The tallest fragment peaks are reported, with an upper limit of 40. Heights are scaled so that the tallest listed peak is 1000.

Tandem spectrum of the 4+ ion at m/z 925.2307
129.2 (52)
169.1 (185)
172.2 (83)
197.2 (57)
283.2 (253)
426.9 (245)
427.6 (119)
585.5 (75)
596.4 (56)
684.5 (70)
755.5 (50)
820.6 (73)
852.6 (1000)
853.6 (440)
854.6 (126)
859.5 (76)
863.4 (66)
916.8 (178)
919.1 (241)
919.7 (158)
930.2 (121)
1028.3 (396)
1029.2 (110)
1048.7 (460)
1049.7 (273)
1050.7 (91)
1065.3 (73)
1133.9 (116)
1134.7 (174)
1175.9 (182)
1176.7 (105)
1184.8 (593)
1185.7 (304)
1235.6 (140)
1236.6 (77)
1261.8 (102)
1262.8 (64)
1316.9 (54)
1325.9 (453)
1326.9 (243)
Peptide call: KSSTSSGEVQEDPQELRPVPDTPGQPVPAVSLLPR
Confidence: 0.90
Modifications: none | Calculated mass: 3696.8959 Da | Mass error: -0.6 ppm | Share of listed intensity explained: 63% | Bond coverage: 13 of 34 | Residues whose order the peaks leave open: K1-V9, Q10-D12, P13-R17, P18-V19, P20-D21, P23-G24, S31-R35
Explained peaks: 426.9 -> y8++, 585.5 -> y5, 684.5 -> y6, 755.5 -> y7, 852.6 -> y8, 853.6 -> y8 iso1, 863.4 -> b9, 916.8 -> b26+++, 930.2 -> b17++, 1028.3 -> b19++, 1048.7 -> y10, 1049.7 -> y10 iso1, 1133.9 -> b21++, 1184.8 -> b22++, 1235.6 -> b12, 1236.6 -> b12 iso1, 1261.8 -> b24++, 1316.9 -> b25-H2O++, 1325.9 -> b25++

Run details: Species: Mus musculus. Experimental condition: strain: TX1072 female embryonic stem cell line or derived clone; material: embryonic stem cell nuclear extract; extract: anti-FLAG immunoprecipitation, on-bead digest. Peptides were generated by digestion with trypsin. Peptides were fragmented with HCD and the spectra were recorded on Orbitrap Fusion. Fragments were measured at unit resolution, so match them within 0.5 m/z.